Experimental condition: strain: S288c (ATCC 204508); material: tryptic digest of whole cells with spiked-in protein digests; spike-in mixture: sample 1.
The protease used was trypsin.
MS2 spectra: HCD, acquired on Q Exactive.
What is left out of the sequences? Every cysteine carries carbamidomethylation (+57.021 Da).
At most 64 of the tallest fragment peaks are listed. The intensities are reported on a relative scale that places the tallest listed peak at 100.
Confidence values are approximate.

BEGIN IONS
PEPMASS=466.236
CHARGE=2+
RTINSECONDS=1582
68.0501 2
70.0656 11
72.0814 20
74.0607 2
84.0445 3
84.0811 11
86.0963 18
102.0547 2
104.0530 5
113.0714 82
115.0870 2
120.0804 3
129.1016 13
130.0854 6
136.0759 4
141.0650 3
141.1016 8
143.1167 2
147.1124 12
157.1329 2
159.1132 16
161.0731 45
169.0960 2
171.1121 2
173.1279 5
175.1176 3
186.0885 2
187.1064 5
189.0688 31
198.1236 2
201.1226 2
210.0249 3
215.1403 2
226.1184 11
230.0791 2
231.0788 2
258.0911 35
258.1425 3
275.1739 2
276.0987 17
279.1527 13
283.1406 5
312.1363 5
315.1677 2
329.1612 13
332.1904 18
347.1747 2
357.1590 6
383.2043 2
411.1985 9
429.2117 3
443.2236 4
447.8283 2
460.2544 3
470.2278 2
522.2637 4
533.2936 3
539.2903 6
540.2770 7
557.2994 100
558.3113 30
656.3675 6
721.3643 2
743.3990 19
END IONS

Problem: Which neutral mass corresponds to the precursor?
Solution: The m/z less the proton mass (1.00728), all multiplied by 2, is 930.457 Da.

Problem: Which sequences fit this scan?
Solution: GMSVPQGQK [very strong, 99%]

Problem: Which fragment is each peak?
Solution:
immonium P	70.07
immonium V	72.08
immonium Q-NH3	84.04
immonium K-NH3	84.08
immonium M	104.05
y1-H2O	129.10
y1-NH3	130.09
y1	147.11
SV-CO internal	159.11
a2	161.07
SV-H2O internal	169.10
SV internal	187.11
b2	189.07
PQ-CO internal	198.12
PQ internal	226.12
b3-H2O	258.09
y2-NH3	258.14
y2	275.17
b3	276.10
y5++	279.15
PQG internal	283.14
y3-NH3	315.17
y3	332.19
b4-H2O	357.16
PQGQ internal	411.20
y8-NH3++	429.21
y4-NH3	443.22
y4	460.25
y5-NH3	540.28
y5	557.30
y6	656.37
y7	743.40

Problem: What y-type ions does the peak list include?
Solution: y1, y2, y3, y4, y5, y6 and y7.

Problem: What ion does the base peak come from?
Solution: m/z 557.2994: y5, the last 5 residues (PQGQK), charge 1+.

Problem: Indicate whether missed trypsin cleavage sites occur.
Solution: It has none.